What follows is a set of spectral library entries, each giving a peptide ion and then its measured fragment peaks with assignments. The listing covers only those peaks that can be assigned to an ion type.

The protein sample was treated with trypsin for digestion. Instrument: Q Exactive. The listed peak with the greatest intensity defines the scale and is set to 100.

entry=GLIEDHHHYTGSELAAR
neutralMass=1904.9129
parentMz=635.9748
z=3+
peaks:
136.08; 49 (imm. Y)
143.12; 100 (a2)
171.11; 31 (b2)
175.12; 43 (y1)
247.13; 13 (HH-CO internal)
275.13; 46 (HH internal)
301.13; 12 (HY internal)
317.19; 12 (y3)
382.14; 16 (EDH internal)
430.28; 27 (y4)
552.77; 11 (y10^2)
621.31; 14 (y11^2)
646.36; 11 (y6)
703.37; 47 (y7)
802.39; 12 (b7)
804.42; 76 (y8)
949.47; 12 (y9-H2O)
967.48; 74 (y9)
1104.54; 66 (y10)
1241.60; 11 (y11)
$$$$
Chance of being right: 90%

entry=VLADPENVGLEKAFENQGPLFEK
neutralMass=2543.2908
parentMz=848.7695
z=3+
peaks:
120.08; 11 (imm. F)
129.10; 16 (y1-H2O)
147.11; 6 (y1)
155.08; 5 (GP internal)
183.15; 8 (PL-CO internal)
185.13; 6 (LA internal)
185.16; 100 (a2)
199.11; 8 (PE-CO internal)
211.14; 7 (PL internal)
213.16; 56 (b2)
227.10; 19 (PE internal)
244.09; 5 (EN internal)
258.15; 8 (y2-H2O)
276.16; 7 (y2)
284.20; 6 (b3)
300.16; 11 (LAD internal)
341.15; 33 (PEN internal)
399.22; 8 (b4)
423.23; 15 (y3)
440.21; 12 (PENV internal)
633.36; 12 (y5)
690.38; 18 (y6)
932.48; 9 (y8)
1061.52; 6 (y9)
1073.55; 10 (y19^2)
1208.60; 9 (y10)
1279.64; 13 (y11)
1407.73; 5 (y12)
1706.89; 6 (y15)
$$$$
Chance of being right: 99%

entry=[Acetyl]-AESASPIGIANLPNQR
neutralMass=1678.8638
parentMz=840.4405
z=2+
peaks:
183.15; 36 (PI-CO internal)
211.14; 19 (PI internal)
243.10; 25 (b2)
268.17; 21 (PIG internal)
312.12; 100 (b3-H2O)
330.13; 26 (b3)
383.16; 73 (b4-H2O)
401.16; 22 (b4)
470.19; 18 (b5-H2O)
488.20; 19 (b5)
497.25; 21 (y4-NH3)
514.27; 90 (y4)
627.36; 21 (y5)
741.40; 27 (y6)
812.44; 61 (y7)
982.54; 61 (y9)
1192.68; 70 (y11)
1279.71; 24 (y12)
$$$$
Chance of being right: 99%

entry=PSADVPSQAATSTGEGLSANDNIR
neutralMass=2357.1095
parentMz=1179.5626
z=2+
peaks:
157.10; 7 (a2)
167.08; 12 (b2-H2O)
175.12; 9 (y1)
185.09; 17 (b2)
238.12; 14 (b3-H2O)
256.13; 10 (b3)
274.10; 9 (SAD internal)
295.14; 10 (PSQ-H2O internal)
313.15; 13 (PSQ internal)
353.14; 9 (b4-H2O)
371.16; 100 (b4)
384.19; 11 (PSQA internal)
402.25; 29 (y3)
442.23; 30 (a5)
452.21; 6 (b5-H2O)
455.22; 6 (PSQAA internal)
470.22; 17 (b5)
517.27; 3 (y4)
631.32; 5 (y5)
702.35; 5 (y6)
789.38; 12 (y7)
959.49; 16 (y9)
1145.56; 12 (y11)
1246.60; 8 (y12)
1333.63; 12 (y13)
1434.68; 13 (y14)
1505.72; 12 (y15)
1576.76; 8 (y16)
1791.84; 3 (y18)
1871.88; 4 (y19-NH3)
$$$$
Chance of being right: 99%

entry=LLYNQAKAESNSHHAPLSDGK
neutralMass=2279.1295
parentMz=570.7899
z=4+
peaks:
110.07; 45 (imm. H)
129.10; 40 (y1-H2O)
136.08; 65 (imm. Y)
147.11; 13 (y1)
173.13; 85 (LS-CO internal)
199.18; 100 (a2)
201.12; 62 (LS internal)
204.13; 62 (y2)
209.10; 8 (HA internal)
227.18; 16 (b2)
243.11; 9 (NQ internal)
278.11; 17 (YN internal)
413.20; 9 (PLSD internal)
616.33; 52 (y6)
625.30; 17 (y12^2)
630.97; 18 (y18^3)
685.32; 24 (y19^3)
687.36; 31 (y7)
723.02; 12 (y20^3)
725.33; 20 (y14^2)
725.84; 20 (y14^2+i)
789.38; 9 (y15^2)
789.88; 15 (y15^2+i)
824.40; 15 (b15-NH3^2)
824.89; 18 (y16^2)
$$$$
Chance of being right: 99%